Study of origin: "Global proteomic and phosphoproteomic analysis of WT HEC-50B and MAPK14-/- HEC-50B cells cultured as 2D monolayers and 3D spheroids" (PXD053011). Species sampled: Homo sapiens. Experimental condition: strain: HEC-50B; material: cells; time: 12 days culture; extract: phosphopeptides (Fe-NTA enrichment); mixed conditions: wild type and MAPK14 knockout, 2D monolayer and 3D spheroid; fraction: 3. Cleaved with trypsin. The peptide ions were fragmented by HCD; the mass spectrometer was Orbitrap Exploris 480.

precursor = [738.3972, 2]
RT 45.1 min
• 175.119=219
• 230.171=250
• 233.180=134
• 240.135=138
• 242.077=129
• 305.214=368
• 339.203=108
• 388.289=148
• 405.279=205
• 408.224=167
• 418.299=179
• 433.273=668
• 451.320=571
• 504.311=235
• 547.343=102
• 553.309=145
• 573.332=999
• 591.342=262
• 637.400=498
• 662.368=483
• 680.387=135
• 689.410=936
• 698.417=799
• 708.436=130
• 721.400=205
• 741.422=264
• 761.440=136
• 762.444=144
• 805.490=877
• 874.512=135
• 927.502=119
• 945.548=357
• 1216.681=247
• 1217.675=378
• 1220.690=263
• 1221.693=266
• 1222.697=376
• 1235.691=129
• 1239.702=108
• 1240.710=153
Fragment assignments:
| m/z | ion |
|---|---|
| 573.332 | b(3)-H3PO4 |
| 689.410 | p-H3PO4^2+ |
| 805.490 | y(4) |
| 433.273 | b(1) |
| 451.320 | y(1) |
| 637.400 | y(2) |
| 305.214 | cleaved tag |
| 945.548 | y(6)-H3PO4 |
| 741.422 | b(5)-H3PO4 |
| 504.311 | b(2) |
| 405.279 | a(1) |
| 874.512 | y(5)-H3PO4 |
| 708.436 | y(3) |
| 927.502 | b(6)-H3PO4 |
Top candidate: (+304.21)-QAS(+79.97)PAWK(+304.21) (confidence 99%)
PTMs: a TMTpro tag on the N-terminus, phosphorylation on S3 and a TMTpro tag on K7 | Molecular formula: C52[13C]14H105N12[15N]4O19P | Theoretical neutral mass: 1474.7831 Da | Intensity explained: 52% | Bond coverage: 6 of 6 | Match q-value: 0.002 | Protein: Male-enhanced antigen 1 (MEA1, Q16626) | Protein positions: 179-185 | Stretches of unproven order: none